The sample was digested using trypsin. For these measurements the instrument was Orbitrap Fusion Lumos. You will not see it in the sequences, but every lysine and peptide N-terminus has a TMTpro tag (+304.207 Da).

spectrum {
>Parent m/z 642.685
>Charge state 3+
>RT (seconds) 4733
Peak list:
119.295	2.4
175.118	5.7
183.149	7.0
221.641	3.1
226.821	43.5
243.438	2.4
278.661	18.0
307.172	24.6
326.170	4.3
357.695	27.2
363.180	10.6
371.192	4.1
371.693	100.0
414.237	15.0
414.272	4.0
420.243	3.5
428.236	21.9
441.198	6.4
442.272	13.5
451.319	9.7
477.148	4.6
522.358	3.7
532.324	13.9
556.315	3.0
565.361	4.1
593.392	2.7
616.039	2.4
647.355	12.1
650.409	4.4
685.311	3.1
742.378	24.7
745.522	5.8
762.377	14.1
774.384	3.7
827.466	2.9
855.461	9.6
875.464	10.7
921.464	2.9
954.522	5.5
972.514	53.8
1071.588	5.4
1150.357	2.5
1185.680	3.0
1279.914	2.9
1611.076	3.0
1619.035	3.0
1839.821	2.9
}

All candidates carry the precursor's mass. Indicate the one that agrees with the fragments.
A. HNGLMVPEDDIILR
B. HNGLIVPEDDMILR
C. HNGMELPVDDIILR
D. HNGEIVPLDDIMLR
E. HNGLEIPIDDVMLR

D. For the b and y ions, the match counts are 6 for A, 9 for B, 6 for C, 17 for D and 10 for E.

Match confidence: almost certain, 99%
Annotation: 175.118 is y1, 221.641 is b1^2, 278.661 is b2^2, 307.172 is b3^2, 326.170 is internal PLD, 363.180 is b4-NH3^2, 371.693 is b4^2, 428.236 is b5^2, 441.198 is internal PLDD, 442.272 is b1, 532.324 is y4, 556.315 is b2, 647.355 is y5, 742.378 is b4, 762.377 is y6, 827.466 is a5, 855.461 is b5, 875.464 is y7, 954.522 is b6, 972.514 is y8, 1071.588 is y9